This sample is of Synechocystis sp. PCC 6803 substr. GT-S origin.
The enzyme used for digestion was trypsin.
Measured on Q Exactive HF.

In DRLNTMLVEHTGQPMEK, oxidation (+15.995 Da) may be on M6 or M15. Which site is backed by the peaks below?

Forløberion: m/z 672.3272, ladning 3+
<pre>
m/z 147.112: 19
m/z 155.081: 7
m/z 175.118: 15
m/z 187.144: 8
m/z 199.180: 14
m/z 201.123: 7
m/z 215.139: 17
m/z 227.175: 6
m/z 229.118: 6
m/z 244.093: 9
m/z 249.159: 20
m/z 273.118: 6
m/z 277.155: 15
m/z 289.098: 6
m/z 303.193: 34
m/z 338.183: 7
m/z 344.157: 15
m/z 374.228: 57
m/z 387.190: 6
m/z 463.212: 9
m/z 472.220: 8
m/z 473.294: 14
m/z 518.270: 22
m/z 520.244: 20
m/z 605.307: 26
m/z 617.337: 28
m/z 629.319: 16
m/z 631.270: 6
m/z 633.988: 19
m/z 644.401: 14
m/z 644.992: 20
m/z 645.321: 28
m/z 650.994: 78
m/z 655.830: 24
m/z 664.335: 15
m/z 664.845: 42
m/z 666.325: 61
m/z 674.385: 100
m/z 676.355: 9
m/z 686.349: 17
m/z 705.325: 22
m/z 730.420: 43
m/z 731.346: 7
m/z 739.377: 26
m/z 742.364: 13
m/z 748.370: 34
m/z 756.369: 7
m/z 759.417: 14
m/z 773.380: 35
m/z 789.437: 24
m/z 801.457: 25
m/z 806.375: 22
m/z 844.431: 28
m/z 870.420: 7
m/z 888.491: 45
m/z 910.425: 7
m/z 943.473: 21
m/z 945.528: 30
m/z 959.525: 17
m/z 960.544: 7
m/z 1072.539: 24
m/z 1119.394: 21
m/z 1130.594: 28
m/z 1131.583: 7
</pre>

Localization to M15 is in line with b10²⁺ at 605.307, b13²⁺ at 748.370 and b7 at 844.431; localization to M6 is not. The modification is assigned to M15: DRLNTMLVEHTGQPM(ox)EK.

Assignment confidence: 98%
Peak identities: y1 at 147.11; y4 at 520.24; y6 at 705.33; y7 at 806.38; y8²⁺ at 472.22; y16³⁺ at 633.99; b6 at 731.35; b7 at 844.43; b9 at 1072.54; b10²⁺ at 605.31; b11²⁺ at 655.83; b13²⁺ at 748.37; b15²⁺ at 870.42; y5-NH3 at 631.27; y6-H2O²⁺ at 344.16; y8-H2O²⁺ at 463.21; parent-CH4SO³⁺ at 650.99; parent-H2O³⁺ at 666.33